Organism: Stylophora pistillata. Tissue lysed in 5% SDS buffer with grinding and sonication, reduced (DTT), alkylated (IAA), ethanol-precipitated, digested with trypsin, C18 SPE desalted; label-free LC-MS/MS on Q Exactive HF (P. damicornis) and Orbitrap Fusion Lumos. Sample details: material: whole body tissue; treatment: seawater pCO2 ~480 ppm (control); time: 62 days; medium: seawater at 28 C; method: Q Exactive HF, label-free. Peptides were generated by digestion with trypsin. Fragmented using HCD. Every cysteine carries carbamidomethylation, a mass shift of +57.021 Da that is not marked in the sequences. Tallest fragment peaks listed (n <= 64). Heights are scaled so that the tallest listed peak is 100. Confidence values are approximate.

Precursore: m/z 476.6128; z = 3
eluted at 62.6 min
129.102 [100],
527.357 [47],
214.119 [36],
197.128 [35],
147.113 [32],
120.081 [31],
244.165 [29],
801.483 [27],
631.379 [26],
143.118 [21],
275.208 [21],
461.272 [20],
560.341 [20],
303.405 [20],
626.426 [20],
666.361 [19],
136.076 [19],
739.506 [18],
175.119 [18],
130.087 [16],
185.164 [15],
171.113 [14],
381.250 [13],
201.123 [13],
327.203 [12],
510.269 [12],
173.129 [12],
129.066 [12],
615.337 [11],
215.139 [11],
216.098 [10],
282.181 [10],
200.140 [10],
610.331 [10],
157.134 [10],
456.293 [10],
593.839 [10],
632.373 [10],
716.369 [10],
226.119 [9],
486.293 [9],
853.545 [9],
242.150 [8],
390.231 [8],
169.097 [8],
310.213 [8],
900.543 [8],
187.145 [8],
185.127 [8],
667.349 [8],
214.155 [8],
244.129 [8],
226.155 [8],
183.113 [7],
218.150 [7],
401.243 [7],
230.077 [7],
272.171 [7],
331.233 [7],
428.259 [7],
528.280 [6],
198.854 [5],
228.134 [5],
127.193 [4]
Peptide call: QLNTAVGLAVADKK
Estimated confidence: 0.99
PTMs: none
Chemical formula: C62H110N18O20
Calculated mass: 1426.8144 Da
Measured neutral mass: 1426.817 Da
Stretches of unproven order: Q1-L2, N3-T4, G7-L8
Fragment assignments:
y1-H2O: 129.10
y1-NH3: 130.09
y1: 147.11
a2: 214.16
int AVG: 228.13
b2: 242.15
y2: 275.21
y3: 390.23
y8++: 401.24
y4: 461.27
y10++: 486.29
b5-H2O: 510.27
b5: 528.28
y5: 560.34
y12++: 593.84
y6: 631.38
b7-H2O: 666.36
b7-NH3: 667.35
y8: 801.48
y9: 900.54